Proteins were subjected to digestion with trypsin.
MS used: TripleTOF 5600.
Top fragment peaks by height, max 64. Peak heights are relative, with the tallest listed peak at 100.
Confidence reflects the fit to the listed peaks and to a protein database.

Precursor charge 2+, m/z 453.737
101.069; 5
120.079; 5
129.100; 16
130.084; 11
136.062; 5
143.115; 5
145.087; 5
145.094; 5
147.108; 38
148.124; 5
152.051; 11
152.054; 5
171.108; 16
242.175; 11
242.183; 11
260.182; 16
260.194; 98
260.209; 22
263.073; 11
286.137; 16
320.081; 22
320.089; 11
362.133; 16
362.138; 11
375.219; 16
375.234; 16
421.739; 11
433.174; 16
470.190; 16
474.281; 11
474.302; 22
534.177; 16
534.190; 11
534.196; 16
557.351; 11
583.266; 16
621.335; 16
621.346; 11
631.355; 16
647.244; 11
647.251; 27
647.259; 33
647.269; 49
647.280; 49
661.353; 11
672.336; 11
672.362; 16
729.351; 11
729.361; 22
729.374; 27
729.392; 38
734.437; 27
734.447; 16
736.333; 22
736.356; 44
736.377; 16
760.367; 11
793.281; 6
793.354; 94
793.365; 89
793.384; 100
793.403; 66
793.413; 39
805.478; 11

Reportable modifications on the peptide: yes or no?
Yes. To report: oxidation on M4.

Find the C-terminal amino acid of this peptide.
Lysine, K.

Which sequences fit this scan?
LGDM[Oxidation]VDIK
Estimated confidence: 99%
Runners-up: none in contention

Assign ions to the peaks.
y1-NH3	130.084
y2	260.194
b3	286.137
int GDM[Oxidation]	320.089
int DM[Oxidation]V	362.138
y3	375.219
b4	433.174
y5	621.335
b6	647.269
y7-CH4SO	729.374
y6	736.356
b7	760.367
y7	793.384

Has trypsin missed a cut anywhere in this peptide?
Missed sites: 0.

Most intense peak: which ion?
The ion y7 accounts for m/z 793.384: the last 7 residues (GDMVDIK), charge 1+.

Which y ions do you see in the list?
y2, y3, y5, y6 and y7.